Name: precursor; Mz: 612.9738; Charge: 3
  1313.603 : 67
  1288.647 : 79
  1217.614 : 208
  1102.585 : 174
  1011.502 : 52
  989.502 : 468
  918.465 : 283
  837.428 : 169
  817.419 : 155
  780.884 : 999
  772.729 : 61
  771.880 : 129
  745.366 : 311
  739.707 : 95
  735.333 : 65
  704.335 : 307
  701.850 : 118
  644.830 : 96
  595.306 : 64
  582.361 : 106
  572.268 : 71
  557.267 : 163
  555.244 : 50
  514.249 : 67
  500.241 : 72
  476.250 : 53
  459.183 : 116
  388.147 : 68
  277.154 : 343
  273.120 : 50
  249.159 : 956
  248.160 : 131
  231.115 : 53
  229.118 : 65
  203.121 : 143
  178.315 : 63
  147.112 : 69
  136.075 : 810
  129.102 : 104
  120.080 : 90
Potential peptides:
#1 YLASNADIATIFGHDTK, 99%
Modifications: none | Chemical formula: C82H125N21O27 | Explained intensity: 86% | Bonds covered: 15 of 16
Matched peaks: 120.080 = imm. F; 129.102 = y(1)-18; 136.075 = imm. Y; 147.112 = y(1); 229.118 = internal-DI; 248.160 = y(2); 249.159 = a(2); 273.120 = internal-ASN; 277.154 = b(2); 388.147 = internal-SNAD; 500.241 = y(4); 557.267 = y(5); 644.830 = y(12)^2; 701.850 = y(13)^2; 704.335 = y(6); 735.333 = b(7); 745.366 = y(14)^2; 771.880 = y(15)-18^2; 780.884 = y(15)^2; 817.419 = y(7); 837.428 = y(16)^2; 918.465 = y(8); 989.502 = y(9); 1102.585 = y(10); 1217.614 = y(11); 1288.647 = y(12)

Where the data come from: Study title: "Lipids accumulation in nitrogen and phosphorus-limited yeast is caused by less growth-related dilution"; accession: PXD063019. Organisms in this study: Yarrowia lipolytica and Rhodotorula toruloides. Conditions of this sample: strain: IFO0880; material: cells; method: label-free data-dependent acquisition, Orbitrap Fusion Lumos. Digestion: trypsin. Tandem mass spectra were obtained by HCD.